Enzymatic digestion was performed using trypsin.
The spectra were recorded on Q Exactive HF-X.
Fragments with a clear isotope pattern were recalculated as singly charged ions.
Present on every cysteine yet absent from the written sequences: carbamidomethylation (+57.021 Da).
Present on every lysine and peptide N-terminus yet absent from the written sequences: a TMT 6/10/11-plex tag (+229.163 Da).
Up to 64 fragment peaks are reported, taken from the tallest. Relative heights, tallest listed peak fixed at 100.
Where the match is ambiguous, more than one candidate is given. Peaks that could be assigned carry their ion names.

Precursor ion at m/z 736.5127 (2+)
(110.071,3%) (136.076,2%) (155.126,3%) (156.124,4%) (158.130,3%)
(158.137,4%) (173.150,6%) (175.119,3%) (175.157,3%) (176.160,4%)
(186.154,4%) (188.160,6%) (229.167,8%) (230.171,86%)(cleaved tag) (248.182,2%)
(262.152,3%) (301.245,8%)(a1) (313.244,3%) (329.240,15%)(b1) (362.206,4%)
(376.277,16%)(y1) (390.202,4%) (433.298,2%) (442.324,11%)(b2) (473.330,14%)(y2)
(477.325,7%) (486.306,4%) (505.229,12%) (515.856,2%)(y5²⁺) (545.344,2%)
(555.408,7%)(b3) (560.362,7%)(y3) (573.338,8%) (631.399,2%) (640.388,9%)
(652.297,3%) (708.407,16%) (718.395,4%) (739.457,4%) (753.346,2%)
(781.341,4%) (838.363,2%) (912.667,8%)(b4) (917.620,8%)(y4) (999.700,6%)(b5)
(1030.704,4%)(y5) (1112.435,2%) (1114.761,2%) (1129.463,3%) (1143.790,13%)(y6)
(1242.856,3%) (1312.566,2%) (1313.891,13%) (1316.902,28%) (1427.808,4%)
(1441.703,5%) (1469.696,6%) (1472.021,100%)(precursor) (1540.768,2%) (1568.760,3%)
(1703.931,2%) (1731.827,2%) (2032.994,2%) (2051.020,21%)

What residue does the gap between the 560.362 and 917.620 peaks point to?
Difference 357.258, in line with lysine (K) with a TMT 6/10/11-plex tag (residue mass 357.258).

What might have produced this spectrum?
VLIKSPK
Match probability: 99%

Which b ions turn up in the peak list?
b1, b2, b3, b4 and b5.